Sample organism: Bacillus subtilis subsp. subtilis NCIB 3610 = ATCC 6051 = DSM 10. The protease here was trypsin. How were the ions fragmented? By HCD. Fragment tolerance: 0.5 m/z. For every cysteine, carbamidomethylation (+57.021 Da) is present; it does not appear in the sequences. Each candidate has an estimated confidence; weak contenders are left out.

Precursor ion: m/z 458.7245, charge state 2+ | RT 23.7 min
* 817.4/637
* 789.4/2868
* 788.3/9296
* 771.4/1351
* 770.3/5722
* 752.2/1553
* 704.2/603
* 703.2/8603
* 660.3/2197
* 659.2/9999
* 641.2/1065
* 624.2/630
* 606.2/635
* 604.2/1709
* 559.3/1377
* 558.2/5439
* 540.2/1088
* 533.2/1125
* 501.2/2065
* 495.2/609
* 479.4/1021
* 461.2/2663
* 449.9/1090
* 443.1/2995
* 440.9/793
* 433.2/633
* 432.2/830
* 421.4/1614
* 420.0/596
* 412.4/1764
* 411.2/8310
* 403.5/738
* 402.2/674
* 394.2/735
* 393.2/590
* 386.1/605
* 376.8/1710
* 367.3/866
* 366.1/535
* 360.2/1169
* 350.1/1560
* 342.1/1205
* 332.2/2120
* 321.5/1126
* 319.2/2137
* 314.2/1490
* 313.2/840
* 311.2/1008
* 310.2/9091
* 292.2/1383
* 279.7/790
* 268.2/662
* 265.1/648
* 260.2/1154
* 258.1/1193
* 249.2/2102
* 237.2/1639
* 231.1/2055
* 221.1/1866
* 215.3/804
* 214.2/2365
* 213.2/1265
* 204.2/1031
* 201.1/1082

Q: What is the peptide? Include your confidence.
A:
* GAETFTYK - 99%

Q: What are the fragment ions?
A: y5+ at 659.2 | y6+ at 788.3 | y2+ at 310.2 | y3+ at 411.2 | b7+ at 770.3 | y4+ at 558.2 | y6+ iso1 at 789.4 | y5+ iso1 at 660.3 | b7-H2O+ at 752.2 | y4+ iso1 at 559.3 | b7+ iso1 at 771.4 | b3+ at 258.1 | p-H2O++ at 449.9 | y4++ at 279.7 | y3-NH3+ at 394.2 | y3-H2O+ at 393.2